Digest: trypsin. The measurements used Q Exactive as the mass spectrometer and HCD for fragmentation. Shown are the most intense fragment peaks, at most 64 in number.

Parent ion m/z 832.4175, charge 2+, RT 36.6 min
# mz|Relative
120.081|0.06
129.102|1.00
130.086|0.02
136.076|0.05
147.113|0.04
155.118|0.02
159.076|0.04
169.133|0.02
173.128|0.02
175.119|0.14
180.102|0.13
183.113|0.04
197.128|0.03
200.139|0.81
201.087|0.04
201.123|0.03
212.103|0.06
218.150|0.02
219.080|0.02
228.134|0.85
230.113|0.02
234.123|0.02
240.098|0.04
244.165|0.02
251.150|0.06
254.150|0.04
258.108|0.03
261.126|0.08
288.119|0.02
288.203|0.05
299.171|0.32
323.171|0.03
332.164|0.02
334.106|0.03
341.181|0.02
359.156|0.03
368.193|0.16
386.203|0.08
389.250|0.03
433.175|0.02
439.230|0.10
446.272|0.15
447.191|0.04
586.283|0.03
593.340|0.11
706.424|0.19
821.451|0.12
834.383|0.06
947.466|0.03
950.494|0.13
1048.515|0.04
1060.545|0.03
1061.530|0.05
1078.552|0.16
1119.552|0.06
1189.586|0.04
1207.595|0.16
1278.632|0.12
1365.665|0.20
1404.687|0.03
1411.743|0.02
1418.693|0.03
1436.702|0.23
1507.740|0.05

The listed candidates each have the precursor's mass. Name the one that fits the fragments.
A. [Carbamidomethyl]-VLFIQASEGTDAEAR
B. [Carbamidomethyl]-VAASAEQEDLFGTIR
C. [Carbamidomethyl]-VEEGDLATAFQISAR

Candidate B. b and y ions that find a matching peak: 3 for A, 18 for B and 4 for C.

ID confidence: strong
Ions assigned: 120.08 imm. F | 129.10 a1 | 159.08 int AS | 175.12 y1 | 200.14 a2 | 201.09 int AE | 212.10 int AAS-18 | 228.13 b2 | 230.11 int AAS | 240.10 int EQ-18 | 258.11 int EQ | 288.12 int SAE | 288.20 y2 | 299.17 b3 | 359.16 int ASAE | 368.19 b4-18 | 386.20 b4 | 389.25 y3 | 439.23 b5-18 | 446.27 y4 | 586.28 b6 | 593.34 y5 | 706.42 y6 | 821.45 y7 | 950.49 y8 | 1060.55 y9-18 | 1061.53 y9-17 | 1078.55 y9 | 1189.59 y10-18 | 1207.60 y10 | 1278.63 y11 | 1365.67 y12 | 1418.69 y13-18 | 1436.70 y13 | 1507.74 y14